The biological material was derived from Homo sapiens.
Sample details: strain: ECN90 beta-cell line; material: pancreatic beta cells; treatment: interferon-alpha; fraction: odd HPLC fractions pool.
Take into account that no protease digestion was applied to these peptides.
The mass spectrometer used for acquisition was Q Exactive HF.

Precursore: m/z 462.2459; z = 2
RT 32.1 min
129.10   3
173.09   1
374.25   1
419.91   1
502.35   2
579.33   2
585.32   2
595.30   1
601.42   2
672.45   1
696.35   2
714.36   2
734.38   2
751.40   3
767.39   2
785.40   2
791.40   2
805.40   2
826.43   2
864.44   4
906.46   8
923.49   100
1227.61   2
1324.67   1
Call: RAYGFRGP, strong
Modifications: none; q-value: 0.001; Protein's organism: Homo sapiens
Annotated peaks:
173.09 y(2)+
696.35 y(6)+
767.39 y(7)+
595.30 b(5)+
751.40 b(6)+
734.38 b(6)-NH3+
791.40 b(7)-NH3+
923.49 precursor+
Probably co-isolated: RLWEEAVKARK, 3+, precursor 462.61. Ions: y(3)+ 374.25, y(4)+ 502.35, b(4)+ 585.32, y(5)+ 601.42, y(6)+ 672.45, b(5)+ 714.36, b(6)+ 785.40